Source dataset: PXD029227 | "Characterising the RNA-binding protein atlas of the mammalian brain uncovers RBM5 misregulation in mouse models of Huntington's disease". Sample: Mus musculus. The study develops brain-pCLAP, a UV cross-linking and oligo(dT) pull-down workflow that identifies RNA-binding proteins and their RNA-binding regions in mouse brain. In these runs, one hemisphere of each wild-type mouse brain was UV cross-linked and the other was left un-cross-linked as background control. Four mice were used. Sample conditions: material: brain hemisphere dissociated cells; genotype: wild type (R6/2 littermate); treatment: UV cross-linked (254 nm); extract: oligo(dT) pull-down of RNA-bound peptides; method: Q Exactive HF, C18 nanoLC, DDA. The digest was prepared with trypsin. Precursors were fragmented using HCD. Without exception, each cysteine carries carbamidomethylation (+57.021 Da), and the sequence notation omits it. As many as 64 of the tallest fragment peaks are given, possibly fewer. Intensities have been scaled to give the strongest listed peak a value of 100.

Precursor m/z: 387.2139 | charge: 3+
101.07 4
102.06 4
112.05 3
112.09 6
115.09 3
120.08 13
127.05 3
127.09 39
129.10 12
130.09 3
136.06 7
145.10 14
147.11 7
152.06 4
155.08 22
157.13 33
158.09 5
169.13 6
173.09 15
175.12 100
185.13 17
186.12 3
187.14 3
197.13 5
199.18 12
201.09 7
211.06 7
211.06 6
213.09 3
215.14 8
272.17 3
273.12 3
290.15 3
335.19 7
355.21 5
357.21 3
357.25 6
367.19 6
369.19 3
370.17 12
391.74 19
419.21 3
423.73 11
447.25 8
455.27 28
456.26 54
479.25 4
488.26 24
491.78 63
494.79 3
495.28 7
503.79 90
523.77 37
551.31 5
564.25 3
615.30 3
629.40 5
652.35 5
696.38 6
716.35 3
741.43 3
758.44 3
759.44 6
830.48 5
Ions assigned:
175.12: y1 +R
419.21: y3 +PM(ox)
367.19: y6++ +TGR
423.73: y7++ +L
488.26: y8++ +E
523.77: y9++ +A
185.13: b2 +LA
158.09: y1-NH3
355.21: y3-CH4SO
615.30: y5-NH3
716.35: y6-NH3
335.19: y6-CH4SO++
391.74: y7-CH4SO++
456.26: y8-CH4SO++
479.25: y8-H2O++
491.78: y9-CH4SO++
157.13: a2
102.06: imm E
112.09: imm R-NH3
Matches:
  LAELTGRPM(ox)R	0.99
Elemental formula: C48H86N16O15S; Theoretical neutral mass: 1158.6179 Da; Intensity explained: 49%; Protein match: Lys-63-specific deubiquitinase BRCC36 (Brcc3, P46737); Protein positions: 107-116; Protein's organism: Mus musculus; Observed mass: 1158.620 Da